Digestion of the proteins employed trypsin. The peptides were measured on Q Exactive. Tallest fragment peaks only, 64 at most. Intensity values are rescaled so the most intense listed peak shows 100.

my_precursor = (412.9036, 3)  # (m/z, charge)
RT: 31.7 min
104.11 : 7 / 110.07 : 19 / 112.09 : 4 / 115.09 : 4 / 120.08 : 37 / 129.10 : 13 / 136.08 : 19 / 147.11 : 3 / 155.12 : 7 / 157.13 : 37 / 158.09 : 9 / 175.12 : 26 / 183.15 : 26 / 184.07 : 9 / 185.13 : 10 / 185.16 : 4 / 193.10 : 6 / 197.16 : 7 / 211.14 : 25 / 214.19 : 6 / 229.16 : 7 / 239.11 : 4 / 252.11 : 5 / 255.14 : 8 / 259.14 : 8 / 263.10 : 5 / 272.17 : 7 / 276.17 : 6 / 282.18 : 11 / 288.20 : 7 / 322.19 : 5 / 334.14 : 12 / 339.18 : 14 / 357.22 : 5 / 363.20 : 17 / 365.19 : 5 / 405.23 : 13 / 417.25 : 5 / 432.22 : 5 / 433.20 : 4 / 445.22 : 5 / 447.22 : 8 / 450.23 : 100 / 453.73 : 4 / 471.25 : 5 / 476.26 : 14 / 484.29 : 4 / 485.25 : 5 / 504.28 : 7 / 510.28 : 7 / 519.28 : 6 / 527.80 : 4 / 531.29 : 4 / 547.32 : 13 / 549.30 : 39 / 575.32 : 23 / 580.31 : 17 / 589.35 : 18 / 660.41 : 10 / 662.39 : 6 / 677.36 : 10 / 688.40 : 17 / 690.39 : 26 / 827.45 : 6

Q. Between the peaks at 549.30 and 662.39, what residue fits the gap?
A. Subtraction gives 113.09, which matches the residue mass of leucine or isoleucine (L/I) (113.08).

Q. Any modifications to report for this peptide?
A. None.

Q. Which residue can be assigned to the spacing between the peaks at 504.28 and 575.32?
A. Subtraction gives 71.04, which matches the residue mass of alanine (A) (71.04).

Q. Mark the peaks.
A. 112.09: imm(R-17); 120.08: imm(F); 157.13: int(AL-28); 158.09: y1-17; 175.12: y1; 185.13: int(AL); 214.19: a2; 259.14: y2-17; 263.10: int(DF); 276.17: y2; 334.14: int(DFA); 357.22: b3; 363.20: y3; 432.22: y4-18; 433.20: y4-17; 447.22: int(IDFA); 450.23: y4; 504.28: b4; 531.29: y5-18; 547.32: a5; 549.30: y5; 575.32: b5; 660.41: a6; 662.39: y6; 688.40: b6

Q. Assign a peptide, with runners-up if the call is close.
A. {"KIDFALVSSTR": "high, 99%"}

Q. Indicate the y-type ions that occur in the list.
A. y1, y2, y3, y4, y5 and y6.